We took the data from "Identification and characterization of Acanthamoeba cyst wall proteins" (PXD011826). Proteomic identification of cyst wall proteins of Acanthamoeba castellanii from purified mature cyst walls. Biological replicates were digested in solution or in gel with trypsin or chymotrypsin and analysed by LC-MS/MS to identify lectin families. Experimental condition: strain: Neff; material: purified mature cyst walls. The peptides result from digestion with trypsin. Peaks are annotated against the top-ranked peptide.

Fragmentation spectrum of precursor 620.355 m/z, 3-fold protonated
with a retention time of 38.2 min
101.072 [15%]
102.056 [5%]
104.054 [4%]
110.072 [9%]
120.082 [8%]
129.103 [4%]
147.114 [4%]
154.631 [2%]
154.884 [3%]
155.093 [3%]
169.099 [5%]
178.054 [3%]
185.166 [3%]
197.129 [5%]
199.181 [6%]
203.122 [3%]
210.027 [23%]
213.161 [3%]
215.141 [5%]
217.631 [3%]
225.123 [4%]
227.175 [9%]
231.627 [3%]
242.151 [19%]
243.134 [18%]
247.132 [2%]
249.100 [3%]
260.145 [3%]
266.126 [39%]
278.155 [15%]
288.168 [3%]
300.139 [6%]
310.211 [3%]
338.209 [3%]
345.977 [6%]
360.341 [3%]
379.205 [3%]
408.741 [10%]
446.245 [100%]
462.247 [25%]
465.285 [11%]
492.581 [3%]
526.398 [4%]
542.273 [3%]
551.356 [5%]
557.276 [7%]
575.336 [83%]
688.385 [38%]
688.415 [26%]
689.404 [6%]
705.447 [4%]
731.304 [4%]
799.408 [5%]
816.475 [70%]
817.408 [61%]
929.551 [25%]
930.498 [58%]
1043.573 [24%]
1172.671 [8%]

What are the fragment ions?
147.114 y1 +K
278.155 y2 +M
446.245 y4 +PA
817.408 y7 +ELE
930.498 y8 +L
1043.573 y9 +L
266.126 b2 +HQ
462.247 b4 +PV
231.627 b4++
575.336 b5 +I
288.168 b5++
688.415 b6 +L
816.475 b7 +Q
408.741 b7++
929.551 b8 +L
465.285 b8++
129.103 y1-H2O
260.145 y2-H2O
557.276 y5-H2O
799.408 y7-H2O
249.100 b2-NH3
169.099 internal-PA
185.166 internal-VI-CO
197.129 internal-PV
199.181 internal-IL-CO
213.161 internal-VI
215.141 internal-LE-CO
225.123 internal-LE-H2O
227.175 internal-IL
242.151 internal-LQ
243.134 internal-LE
300.139 internal-PAM
310.211 internal-PVI
551.356 internal-PVILQ
101.072 Imm-Q
102.056 Imm-E
104.054 Imm-M
110.072 Imm-H

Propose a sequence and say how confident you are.
HQPVILQLLELEPAMK
Match confidence: 99%

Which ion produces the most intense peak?
m/z 446.245 corresponds to y4, i.e. the last 4 residues (PAMK), charge 1+.

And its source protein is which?
malate dehydrogenase (ACA1_152960, L8HFT9), residues 139 to 154.

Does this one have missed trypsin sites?
None present.